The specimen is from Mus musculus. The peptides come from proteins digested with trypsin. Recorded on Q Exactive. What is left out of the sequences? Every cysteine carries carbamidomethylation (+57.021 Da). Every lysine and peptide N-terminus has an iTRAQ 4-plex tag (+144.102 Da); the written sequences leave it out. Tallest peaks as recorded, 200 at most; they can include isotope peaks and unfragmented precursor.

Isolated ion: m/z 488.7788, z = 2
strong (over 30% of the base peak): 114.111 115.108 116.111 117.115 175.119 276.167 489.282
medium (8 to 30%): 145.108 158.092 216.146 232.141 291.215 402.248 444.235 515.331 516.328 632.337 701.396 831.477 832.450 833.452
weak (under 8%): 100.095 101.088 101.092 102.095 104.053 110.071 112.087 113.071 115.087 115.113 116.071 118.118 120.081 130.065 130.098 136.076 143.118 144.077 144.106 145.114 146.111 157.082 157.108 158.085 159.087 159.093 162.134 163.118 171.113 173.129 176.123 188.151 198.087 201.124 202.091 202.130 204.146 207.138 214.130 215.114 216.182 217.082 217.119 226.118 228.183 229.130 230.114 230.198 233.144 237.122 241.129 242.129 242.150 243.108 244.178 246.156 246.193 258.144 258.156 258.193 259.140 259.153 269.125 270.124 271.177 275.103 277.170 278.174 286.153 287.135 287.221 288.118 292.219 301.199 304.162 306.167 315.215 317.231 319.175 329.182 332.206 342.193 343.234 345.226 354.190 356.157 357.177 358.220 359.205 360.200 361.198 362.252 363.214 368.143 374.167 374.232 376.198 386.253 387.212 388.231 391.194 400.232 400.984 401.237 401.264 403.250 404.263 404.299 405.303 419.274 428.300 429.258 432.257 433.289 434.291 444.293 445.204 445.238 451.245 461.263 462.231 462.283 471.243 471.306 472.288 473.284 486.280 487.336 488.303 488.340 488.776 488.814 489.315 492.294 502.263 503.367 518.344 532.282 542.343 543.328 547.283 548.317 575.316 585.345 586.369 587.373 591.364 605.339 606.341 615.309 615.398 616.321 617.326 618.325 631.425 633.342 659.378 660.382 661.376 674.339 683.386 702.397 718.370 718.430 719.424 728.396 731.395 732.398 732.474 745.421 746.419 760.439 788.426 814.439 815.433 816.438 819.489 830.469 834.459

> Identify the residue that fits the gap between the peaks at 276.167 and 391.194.
Peak-to-peak difference 115.027; matches aspartate (D), residue mass 115.027.

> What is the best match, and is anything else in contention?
{"SLGIADTR": 0.99}

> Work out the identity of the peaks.
immonium R-NH3 (112.09); tag reporter (114.11); tag reporter (115.11); tag reporter (115.11); tag reporter (116.11); tag reporter (117.12); tag reporter iso1 (118.12); internal-LG-CO (143.12); tag ion (145.11); tag ion iso1 (146.11); y1-H2O (157.11); y1-NH3 (158.09); internal-LG (171.11); y1 (175.12); y1 iso1 (176.12); a1 (204.15); internal-DT (217.08); b1 (232.14); b1 iso1 (233.14); internal-GIA (242.15); y2-H2O (258.16); y2-NH3 (259.14); y2 (276.17); y2 iso1 (277.17); y2 iso2 (278.17); internal-ADT (288.12); a2 (317.23); b2 (345.23); internal-GIAD (357.18); y3-NH3 (374.17); y3 (391.19); b3 (402.25); b3 iso1 (403.25); y4-NH3 (445.20); y4 (462.23); a4 (487.34); a4 iso1 (488.34); b4 (515.33); y5 (575.32); b5 (586.37); b5 iso1 (587.37); y6-NH3 (615.31); y6 (632.34); y6 iso1 (633.34); b6-H2O (683.39); b6 (701.40); b6 iso1 (702.40); y7-NH3 (728.40); y7 (745.42); y7 iso1 (746.42)

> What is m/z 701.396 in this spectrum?
m/z: 701.396 | Ion: b6 | Description: the first 6 residues (SLGIAD), charge 1+